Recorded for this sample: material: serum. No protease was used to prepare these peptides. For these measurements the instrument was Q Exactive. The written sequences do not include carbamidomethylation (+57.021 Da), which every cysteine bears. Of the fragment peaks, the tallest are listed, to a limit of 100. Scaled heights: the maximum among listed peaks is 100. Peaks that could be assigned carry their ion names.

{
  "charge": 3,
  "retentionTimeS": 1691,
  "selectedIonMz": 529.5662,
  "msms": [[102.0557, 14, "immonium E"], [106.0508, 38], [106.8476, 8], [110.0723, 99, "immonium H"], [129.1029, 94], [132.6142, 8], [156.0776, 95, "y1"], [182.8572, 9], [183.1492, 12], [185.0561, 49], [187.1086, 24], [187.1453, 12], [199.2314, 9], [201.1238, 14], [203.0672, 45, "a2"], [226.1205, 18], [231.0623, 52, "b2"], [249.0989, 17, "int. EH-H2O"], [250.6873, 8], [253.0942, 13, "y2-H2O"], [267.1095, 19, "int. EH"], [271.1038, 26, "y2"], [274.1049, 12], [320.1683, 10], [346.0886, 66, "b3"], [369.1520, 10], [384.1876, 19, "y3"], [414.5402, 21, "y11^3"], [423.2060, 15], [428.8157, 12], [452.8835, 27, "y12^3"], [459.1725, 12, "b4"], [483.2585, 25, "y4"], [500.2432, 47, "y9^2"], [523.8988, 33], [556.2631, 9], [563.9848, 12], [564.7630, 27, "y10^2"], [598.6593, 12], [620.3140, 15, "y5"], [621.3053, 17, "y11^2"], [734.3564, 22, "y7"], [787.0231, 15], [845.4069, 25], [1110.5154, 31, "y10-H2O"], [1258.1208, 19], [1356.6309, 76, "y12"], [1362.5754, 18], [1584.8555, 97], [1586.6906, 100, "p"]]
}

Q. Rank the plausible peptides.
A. DDDLEHQGGHVLDH, very strong